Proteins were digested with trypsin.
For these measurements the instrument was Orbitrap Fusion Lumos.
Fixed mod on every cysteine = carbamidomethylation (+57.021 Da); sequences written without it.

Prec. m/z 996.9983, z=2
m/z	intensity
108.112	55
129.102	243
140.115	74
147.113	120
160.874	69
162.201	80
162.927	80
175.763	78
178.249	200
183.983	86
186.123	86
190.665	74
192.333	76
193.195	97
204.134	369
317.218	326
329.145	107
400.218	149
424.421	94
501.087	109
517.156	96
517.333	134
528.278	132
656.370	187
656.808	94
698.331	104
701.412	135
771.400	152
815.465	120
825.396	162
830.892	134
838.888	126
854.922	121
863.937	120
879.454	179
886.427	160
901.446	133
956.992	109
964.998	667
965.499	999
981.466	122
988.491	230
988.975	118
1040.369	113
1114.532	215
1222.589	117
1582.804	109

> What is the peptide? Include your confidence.
KAAEGAKDDLDNTM(+15.99)SLLGK (confidence 0.99)

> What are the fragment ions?
129.102 y_1-H2O; 147.113 y_1; 186.123 y_2-H2O; 204.134 y_2; 317.218 y_3; 329.145 internal AAEG; 400.218 b_4; 517.333 y_5; 528.278 b_6; 656.370 b_7; 656.808 b_13-NH3 2+; 771.400 b_8; 815.465 y_8-CH4SO; 838.888 b_16 2+; 879.454 y_8; 886.427 b_9; 964.998 precursor-CH4SO 2+; 965.499 precursor-CH4SO 2+ iso1; 988.491 precursor-NH3 2+; 1114.532 b_11; 1222.589 y_11

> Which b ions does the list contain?
b4, b6, b7, b8, b9, b11 and b16.